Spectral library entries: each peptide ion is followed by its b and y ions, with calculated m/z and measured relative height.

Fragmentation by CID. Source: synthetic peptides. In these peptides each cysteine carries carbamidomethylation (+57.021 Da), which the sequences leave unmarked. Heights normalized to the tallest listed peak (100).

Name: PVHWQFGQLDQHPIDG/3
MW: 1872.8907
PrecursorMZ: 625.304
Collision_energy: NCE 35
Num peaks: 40
191.07 5 y(2)
197.13 2 b(2)
304.15 1 y(3)
324.67 7 b(5)++
334.19 9 b(3)
391.18 6 y(7)++
398.20 20 b(6)++
401.20 19 y(4)
426.71 9 b(7)++
447.72 16 y(8)++
490.74 60 b(8)++
511.75 13 y(9)++
520.27 18 b(4)
538.26 52 y(5)
540.26 37 y(10)++
547.28 81 b(9)++
604.80 90 b(10)++
613.79 26 y(11)++
648.33 25 b(5)
666.32 26 y(6)
668.83 10 b(11)++
677.82 11 y(12)++
737.35 38 b(12)++
770.86 24 y(13)++
781.35 84 y(7)
795.39 15 b(6)
839.39 10 y(14)++
842.42 100 b(14)++
852.42 17 b(7)
888.93 4 y(15)++
894.43 51 y(8)
899.94 8 b(15)++
980.47 26 b(8)
1022.49 8 y(9)
1079.51 11 y(10)
1093.56 3 b(9)
1208.58 1 b(10)
1226.58 3 y(11)
1336.64 1 b(11)
1354.64 1 y(12)

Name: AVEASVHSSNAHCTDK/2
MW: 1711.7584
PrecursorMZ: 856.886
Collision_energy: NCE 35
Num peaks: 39
262.14 2 y(2)
300.16 7 b(3)
363.19 5 y(3)
371.19 2 b(4)
458.22 5 b(5)
466.70 1 y(8)++
491.73 1 b(10)++
523.22 23 y(4)
527.25 1 b(11)++
557.29 5 b(6)
578.74 7 y(10)++
595.78 7 b(12)++
628.28 3 y(11)++
660.28 19 y(5)
671.79 10 y(12)++
675.80 12 b(13)++
694.35 30 b(7)
707.31 28 y(13)++
726.32 8 b(14)++
731.31 12 y(6)
771.83 24 y(14)++
781.38 18 b(8)
783.83 81 b(15)++
821.37 5 y(15)++
845.36 7 y(7)
868.42 2 b(9)
932.39 30 y(8)
982.46 10 b(10)
1019.42 70 y(9)
1053.50 26 b(11)
1156.48 100 y(10)
1190.55 28 b(12)
1255.55 13 y(11)
1342.58 14 y(12)
1350.59 7 b(13)
1413.62 5 y(13)
1451.63 1 b(14)
1542.66 1 y(14)
1566.66 4 b(15)

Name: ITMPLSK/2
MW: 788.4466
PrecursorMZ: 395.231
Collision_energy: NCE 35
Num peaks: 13
147.11 1 y(1)
215.14 35 b(2)
222.64 1 y(4)++
234.14 1 y(2)
288.16 2 y(5)++
338.69 1 y(6)++
346.18 1 b(3)
347.23 1 y(3)
444.28 21 y(4)
556.32 1 b(5)
575.32 100 y(5)
643.35 1 b(6)
676.37 32 y(6)

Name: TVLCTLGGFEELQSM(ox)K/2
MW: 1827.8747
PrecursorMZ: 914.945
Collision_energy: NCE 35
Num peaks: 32
294.15 3 y(2)
314.21 2 b(3)
381.18 23 y(3)
474.24 5 b(4)
509.24 17 y(4)
514.24 1 y(8)++
571.26 2 y(10)++
575.29 5 b(5)
622.32 14 y(5)
678.33 20 y(12)++
688.37 12 b(6)
745.39 7 b(7)
751.37 21 y(6)
758.34 19 y(13)++
802.41 6 b(8)
814.89 53 y(14)++
864.42 5 y(15)++
880.41 30 y(7)
949.48 6 b(9)
1027.48 16 y(8)
1078.52 12 b(10)
1084.50 50 y(9)
1141.52 100 y(10)
1207.57 9 b(11)
1254.60 26 y(11)
1320.65 13 b(12)
1355.65 18 y(12)
1448.71 19 b(13)
1515.68 7 y(13)
1535.74 4 b(14)
1628.77 2 y(14)
1682.78 5 b(15)

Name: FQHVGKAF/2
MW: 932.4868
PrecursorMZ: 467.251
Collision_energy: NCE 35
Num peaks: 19
166.09 13 y(1)
237.12 16 y(2)
261.16 1 y(5)++
276.13 35 b(2)
285.15 2 b(5)++
329.69 62 y(6)++
349.19 9 b(6)++
365.22 3 y(3)
384.71 37 b(7)++
393.72 10 y(7)++
413.19 25 b(3)
422.24 39 y(4)
512.26 19 b(4)
521.31 23 y(5)
569.28 3 b(5)
658.37 100 y(6)
697.38 14 b(6)
768.42 11 b(7)
786.43 2 y(7)

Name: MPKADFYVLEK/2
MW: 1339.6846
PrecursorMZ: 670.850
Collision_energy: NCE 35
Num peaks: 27
229.10 3 b(2)
272.13 2 b(5)++
276.16 5 y(2)
326.19 1 y(5)++
357.20 6 b(3)
389.24 6 y(3)
427.20 5 b(7)++
428.23 7 b(4)
457.24 1 y(7)++
476.73 1 b(8)++
488.31 4 y(4)
492.76 2 y(8)++
543.26 7 b(5)
556.80 100 y(9)++
597.80 3 b(10)++
605.33 58 y(10)++
651.37 5 y(5)
690.33 3 b(6)
798.44 12 y(6)
853.39 4 b(7)
913.47 19 y(7)
952.46 7 b(8)
984.50 36 y(8)
1065.54 8 b(9)
1112.60 15 y(9)
1194.59 10 b(10)
1209.65 7 y(10)

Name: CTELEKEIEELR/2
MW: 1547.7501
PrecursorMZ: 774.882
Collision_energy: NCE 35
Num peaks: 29
262.09 12 b(2)
288.20 46 y(2)
381.18 1 b(6)++
391.13 35 b(3)
417.25 28 y(3)
502.24 5 b(8)++
504.21 18 b(4)
523.28 6 y(8)++
546.29 34 y(4)
566.76 4 b(9)++
579.82 17 y(9)++
631.28 2 b(10)++
633.25 21 b(5)
644.34 52 y(10)++
659.37 54 y(5)
687.83 3 b(11)++
694.87 23 y(11)++
761.35 6 b(6)
788.41 82 y(6)
890.39 21 b(7)
916.51 100 y(7)
1003.48 18 b(8)
1045.55 72 y(8)
1132.52 17 b(9)
1158.64 42 y(9)
1261.56 30 b(10)
1287.68 15 y(10)
1374.65 9 b(11)
1388.73 1 y(11)

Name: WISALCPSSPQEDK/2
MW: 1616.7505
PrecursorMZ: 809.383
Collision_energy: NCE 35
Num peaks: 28
262.14 2 y(2)
300.17 6 b(2)
387.20 4 b(3)
391.18 2 y(3)
458.24 11 b(4)
519.24 1 y(4)
524.22 2 y(9)++
571.32 17 b(5)
580.77 1 y(10)++
616.28 18 y(11)++
616.29 18 y(5)
659.80 17 y(12)++
703.33 14 y(6)
716.34 9 y(13)++
731.35 29 b(6)
790.36 5 y(7)
887.41 100 y(8)
915.44 3 b(8)
1002.47 8 b(9)
1047.44 70 y(9)
1099.52 1 b(10)
1160.53 16 y(10)
1227.58 2 b(11)
1231.56 9 y(11)
1318.59 29 y(12)
1356.63 5 b(12)
1431.68 1 y(13)
1471.65 2 b(13)

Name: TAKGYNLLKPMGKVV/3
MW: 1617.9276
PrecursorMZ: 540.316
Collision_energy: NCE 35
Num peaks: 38
173.09 2 b(2)
173.13 2 y(3)++
217.15 8 y(2)
261.14 1 b(5)++
267.16 1 y(5)++
301.19 2 b(3)
315.69 7 y(6)++
318.16 1 b(6)++
345.25 1 y(3)
358.21 2 b(4)
374.70 4 b(7)++
379.73 7 y(7)++
402.27 3 y(4)
431.25 5 b(8)++
436.28 2 y(8)++
495.29 92 b(9)++
521.27 7 b(5)
533.31 1 y(5)
549.84 1 y(10)++
609.34 4 b(11)++
630.36 43 y(6)
631.37 16 y(11)++
635.31 5 b(6)
637.85 4 b(12)++
659.88 15 y(12)++
701.90 100 b(13)++
723.93 31 y(13)++
748.40 13 b(7)
751.43 17 b(14)++
758.46 9 y(7)
759.45 4 y(14)++
861.48 25 b(8)
871.54 3 y(8)
984.63 1 y(9)
989.58 6 b(9)
1098.67 1 y(10)
1217.67 1 b(11)
1274.69 1 b(12)

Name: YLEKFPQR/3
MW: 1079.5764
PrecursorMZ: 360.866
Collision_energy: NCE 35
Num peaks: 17
200.62 1 y(3)++
274.15 1 y(4)++
277.15 26 b(2)
303.18 2 y(2)
338.20 1 y(5)++
389.71 1 b(6)++
400.23 16 y(3)
402.72 100 y(6)++
406.20 2 b(3)
453.74 1 b(7)++
459.26 61 y(7)++
534.29 1 b(4)
547.30 9 y(4)
675.39 1 y(5)
681.36 1 b(5)
778.41 1 b(6)
804.44 1 y(6)

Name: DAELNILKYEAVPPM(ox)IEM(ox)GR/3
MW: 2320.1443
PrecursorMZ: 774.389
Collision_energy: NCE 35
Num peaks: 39
232.14 1 y(2)
311.15 1 y(5)++
316.11 1 b(3)
379.18 1 y(3)
429.20 1 b(4)
433.20 4 y(7)++
481.73 100 y(8)++
508.22 2 y(4)
530.79 1 b(9)++
531.26 7 y(9)++
543.24 2 b(5)
595.31 16 b(10)++
621.30 4 y(5)
630.83 49 b(11)++
631.30 36 y(11)++
656.33 3 b(6)
680.36 65 b(12)++
712.83 3 y(12)++
728.89 5 b(13)++
768.34 1 y(6)
850.93 1 b(15)++
865.39 8 y(7)
889.96 2 y(15)++
897.50 2 b(8)
907.47 1 b(16)++
962.44 100 y(8)
972.00 1 b(17)++
1003.53 2 y(17)++
1045.51 1 b(18)++
1060.57 3 b(9)
1061.51 9 y(9)
1068.05 1 y(18)++
1074.02 1 b(19)++
1103.57 1 y(19)++
1132.55 6 y(10)
1189.61 3 b(10)
1260.65 11 b(11)
1261.59 5 y(11)
1359.72 42 b(12)

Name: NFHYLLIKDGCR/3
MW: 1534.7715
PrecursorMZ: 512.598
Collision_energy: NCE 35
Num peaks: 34
168.08 1 y(2)++
175.12 2 y(1)
196.59 1 y(3)++
200.09 1 b(3)++
254.10 1 y(4)++
262.12 3 b(2)
318.15 8 y(5)++
335.15 1 y(2)
338.17 1 b(5)++
374.69 5 y(6)++
392.17 23 y(3)
399.18 4 b(3)
431.23 5 y(7)++
451.25 1 b(7)++
487.78 7 y(8)++
507.20 21 y(4)
515.30 1 b(8)++
562.24 1 b(4)
569.31 20 y(9)++
572.81 4 b(9)++
601.32 1 b(10)++
635.29 14 y(5)
637.84 100 y(10)++
675.32 4 b(5)
681.34 1 b(11)++
711.37 4 y(11)++
748.38 4 y(6)
788.41 9 b(6)
861.46 2 y(7)
901.49 7 b(7)
974.55 2 y(8)
1029.59 1 b(8)
1137.61 1 y(9)
1144.61 1 b(9)